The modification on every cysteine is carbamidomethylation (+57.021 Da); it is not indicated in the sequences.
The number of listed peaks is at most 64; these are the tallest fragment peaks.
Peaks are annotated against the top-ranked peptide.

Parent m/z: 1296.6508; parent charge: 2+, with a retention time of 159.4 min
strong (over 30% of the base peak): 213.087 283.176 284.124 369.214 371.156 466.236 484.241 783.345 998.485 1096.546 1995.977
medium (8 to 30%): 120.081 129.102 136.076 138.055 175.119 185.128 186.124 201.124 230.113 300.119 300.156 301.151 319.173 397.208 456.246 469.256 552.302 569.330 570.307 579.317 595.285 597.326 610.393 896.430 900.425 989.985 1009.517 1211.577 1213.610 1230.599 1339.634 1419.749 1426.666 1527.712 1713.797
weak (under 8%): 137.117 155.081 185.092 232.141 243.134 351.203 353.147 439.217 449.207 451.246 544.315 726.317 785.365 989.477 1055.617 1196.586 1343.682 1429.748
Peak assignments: {"175.12": "y1 +R", "232.14": "y2 +G", "319.17": "y3 +S", "595.29": "y5 +EF", "783.35": "y7 +GM", "896.43": "y8 +L", "1009.52": "y9 +L", "1096.55": "y10 +S", "1211.58": "y11 +D", "1339.63": "y12 +Q", "1426.67": "y13 +S", "1527.71": "y14 +T", "1713.80": "y15 +W", "1995.98": "y18 +PGK", "998.49": "y18++", "1196.59": "y22++", "201.12": "b2 +LS", "484.24": "b5 +PDA", "597.33": "b6 +I", "989.48": "y18-H2O++", "579.32": "b6-H2O", "456.25": "a5", "569.33": "a6", "155.08": "internal PG", "185.09": "internal SP", "185.13": "internal AI", "186.12": "internal GK", "213.09": "internal PD", "283.18": "internal PGK", "284.12": "internal PDA", "300.12": "internal SPD", "300.16": "internal DAI", "371.16": "internal SPDA", "397.21": "internal PDAI", "469.26": "internal PGKW", "570.31": "internal PGKWT", "120.08": "Imm-F", "989.99": "y18-H2O++ 13C"}
Shortlist:
1) LSPDAIPGKWTSQDSLLGMEFSGR (confidence 98%)
Modified residues: none
Formula: C114H178N30O37S
Backbone bonds with an ion: 16 of 23
Protein match: Fatty acid synthase (FASN, P49327)
Protein positions: 1583-1606
Organism: Homo sapiens
Precursor neutral mass: 2591.287 Da
Residues the ladder does not order: L1-S2, P3-A5, P7-K9, G18-M19, E20-F21

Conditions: The sample was prepared from Homo sapiens. Digestion was done with trypsin. The data were collected using HCD fragmentation.